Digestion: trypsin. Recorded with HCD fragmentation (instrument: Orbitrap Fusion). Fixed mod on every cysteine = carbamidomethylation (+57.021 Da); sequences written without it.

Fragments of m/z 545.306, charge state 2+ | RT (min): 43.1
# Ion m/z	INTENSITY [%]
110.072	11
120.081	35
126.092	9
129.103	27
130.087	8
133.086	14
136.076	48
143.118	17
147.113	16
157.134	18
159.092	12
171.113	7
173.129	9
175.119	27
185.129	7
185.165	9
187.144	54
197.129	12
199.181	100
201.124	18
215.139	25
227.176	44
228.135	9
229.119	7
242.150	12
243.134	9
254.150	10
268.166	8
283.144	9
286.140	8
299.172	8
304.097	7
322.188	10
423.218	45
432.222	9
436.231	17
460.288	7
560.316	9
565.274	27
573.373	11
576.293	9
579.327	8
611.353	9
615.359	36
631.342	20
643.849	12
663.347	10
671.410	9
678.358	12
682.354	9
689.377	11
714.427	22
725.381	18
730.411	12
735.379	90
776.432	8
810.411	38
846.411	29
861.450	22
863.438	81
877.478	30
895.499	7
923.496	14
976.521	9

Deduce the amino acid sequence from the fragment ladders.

Precursor m/z 545.306, charge 2+, neutral mass 1088.597 Da.

For the y series, read from the C-terminus and start from water plus a proton (19.018):
y1 175.119: +156.101 = R
y2 322.188: +147.069 = F
y3 436.231: +114.043 = N
y4 565.274: +129.043 = E
y5 678.358: +113.084 = L/I
y6 735.379: +57.021 = G
y7 863.438: +128.059 = Q
y8 976.521: +113.083 = L/I
Gap from the last y ion to MH+: 113.08 = L/I

Match = LLQGIENFR, mass (calc.) = 1088.598 Da. The mass differences alone cannot distinguish L from I.

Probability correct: 99%
Ion assignments: 120.081 = imm F, 143.118 = internal-GI-28, 171.113 = internal-GI, 175.119 = y(1), 199.181 = a(2), 215.139 = internal-IE-28, 227.176 = b(2), 242.150 = internal-LQ, 243.134 = internal-IE, 283.144 = y(4)^2, 299.172 = internal-LQG, 322.188 = y(2), 423.218 = y(7)-18^2, 432.222 = y(7)^2, 436.231 = y(3), 565.274 = y(4), 678.358 = y(5), 735.379 = y(6), 846.411 = y(7)-17, 863.438 = y(7), 976.521 = y(8)